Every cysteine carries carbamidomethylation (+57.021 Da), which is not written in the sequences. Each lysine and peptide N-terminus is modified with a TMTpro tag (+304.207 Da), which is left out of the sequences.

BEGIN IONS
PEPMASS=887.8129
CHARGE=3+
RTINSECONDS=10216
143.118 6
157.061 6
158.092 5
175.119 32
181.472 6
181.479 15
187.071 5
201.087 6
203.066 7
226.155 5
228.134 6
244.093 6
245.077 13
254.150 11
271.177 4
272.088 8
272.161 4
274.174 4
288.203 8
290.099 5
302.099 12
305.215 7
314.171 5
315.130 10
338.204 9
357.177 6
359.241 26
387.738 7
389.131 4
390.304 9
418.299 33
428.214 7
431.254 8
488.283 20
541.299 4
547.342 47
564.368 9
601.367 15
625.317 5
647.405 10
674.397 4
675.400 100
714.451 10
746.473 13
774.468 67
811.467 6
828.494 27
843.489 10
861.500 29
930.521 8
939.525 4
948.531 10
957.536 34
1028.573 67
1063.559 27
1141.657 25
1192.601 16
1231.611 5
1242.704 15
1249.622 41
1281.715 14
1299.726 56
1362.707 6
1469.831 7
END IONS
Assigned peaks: 175.119 is y1 +R, 288.203 is y2 +L, 359.241 is y3 +A, 488.283 is y4 +E, 601.367 is y5 +L, 714.451 is y6 +L, 828.494 is y7 +N, 957.536 is y8 +E, 1028.573 is y9 +A, 1141.657 is y10 +L, 1242.704 is y11 +T, 1299.726 is y12 +G, 1469.831 is y14 +GI, 418.299 is b1 +L, 547.342 is b2 +E, 675.400 is b3 +Q, 774.468 is b4 +V, 861.500 is b5 +S, 948.531 is b6 +S, 1063.559 is b7 +D, 1192.601 is b8 +E, 1249.622 is b9 +G, 1362.707 is b10 +I, 158.092 is y1-NH3, 271.177 is y2-NH3, 811.467 is y7-NH3, 939.525 is y8-H2O, 1281.715 is y12-H2O, 843.489 is b5-H2O, 930.521 is b6-H2O, 1231.611 is b9-H2O, 390.304 is a1, 647.405 is a3, 746.473 is a4, 187.071 is int. EG, 201.087 is int. AE, 203.066 is int. SD, 228.134 is int. QV, 244.093 is int. EN, 245.077 is int. DE, 254.150 is int. IGT-H2O, 272.088 is int. SSD-H2O, 272.161 is int. IGT, 290.099 is int. SSD, 302.099 is int. DEG, 314.171 is int. LAE, 315.130 is int. AEN, 357.177 is int. EQV, 389.131 is int. SDEG, 428.214 is int. LAEN, 305.215 is tag ion
First choice: LEQVSSDEGIGTLAENLLEALR
How sure: 0.99
Molecular formula: C108[13C]7H194N28[15N]2O41 | Mass error: -0.9 ppm | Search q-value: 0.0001 | Precursor neutral mass: 2660.417 Da | Order not fixed by the main ion series: none

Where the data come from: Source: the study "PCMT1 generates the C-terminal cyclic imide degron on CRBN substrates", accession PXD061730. Species in the dataset: Homo sapiens and Mus musculus. Sample details: run type: fraction series; material: hippocampus; tmt channels: wild type and Crbn knockout mice (4 each); fraction: 14. Peptides were produced with trypsin as the protease. Spectra were acquired by HCD fragmentation; the instrument was Orbitrap Eclipse.